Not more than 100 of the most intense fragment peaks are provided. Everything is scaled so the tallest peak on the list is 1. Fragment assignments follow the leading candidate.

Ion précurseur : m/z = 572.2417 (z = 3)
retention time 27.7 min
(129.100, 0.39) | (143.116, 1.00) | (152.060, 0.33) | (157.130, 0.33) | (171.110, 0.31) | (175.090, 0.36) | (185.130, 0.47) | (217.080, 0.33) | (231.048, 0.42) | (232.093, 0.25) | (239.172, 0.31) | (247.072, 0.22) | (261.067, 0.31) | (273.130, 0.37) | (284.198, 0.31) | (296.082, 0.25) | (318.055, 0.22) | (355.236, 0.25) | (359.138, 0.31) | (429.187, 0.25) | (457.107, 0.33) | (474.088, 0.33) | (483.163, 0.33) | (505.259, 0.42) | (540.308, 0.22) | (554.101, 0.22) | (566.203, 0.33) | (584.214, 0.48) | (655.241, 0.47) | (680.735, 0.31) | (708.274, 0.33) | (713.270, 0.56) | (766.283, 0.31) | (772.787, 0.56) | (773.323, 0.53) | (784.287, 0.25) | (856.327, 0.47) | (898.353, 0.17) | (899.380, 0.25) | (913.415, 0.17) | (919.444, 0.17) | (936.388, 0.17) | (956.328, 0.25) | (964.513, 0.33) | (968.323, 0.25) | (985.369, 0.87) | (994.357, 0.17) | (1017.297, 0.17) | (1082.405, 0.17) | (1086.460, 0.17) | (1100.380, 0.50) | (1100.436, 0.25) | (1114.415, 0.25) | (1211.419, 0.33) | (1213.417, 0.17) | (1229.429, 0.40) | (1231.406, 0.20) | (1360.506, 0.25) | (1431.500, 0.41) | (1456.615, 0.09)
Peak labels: y4 = 713.270; y5 = 784.287; y6 = 898.353; y7 = 985.369; y8 = 1114.415; y9 = 1229.429; y10 = 1360.506; y10++ = 680.735; y11 = 1431.500; b2 = 171.110; b3 = 284.198; b4 = 355.236; y1-H2O = 129.100; y5-H2O = 766.283; y9-H2O = 1211.419; b9-H2O = 913.415; b11-NH3 = 1086.460; a2 = 143.116
Leading candidate: GILAMDESNATC[Glutathione]GK
How sure: 85%
Could also be: anything else, probability 15%
Modifications: glutathionylation on C12
Chemical formula: C66H111N19O28S3
Calculated mass: 1713.7008 Da
Intensity explained: 34%
Bond coverage: 9 of 13
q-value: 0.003
Residues whose order the peaks leave open: G1-I2, T11-K14

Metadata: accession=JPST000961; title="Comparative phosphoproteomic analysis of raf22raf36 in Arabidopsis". Source organism: Arabidopsis thaliana. Digestion protease: trypsin. For these measurements the instrument was TripleTOF 5600.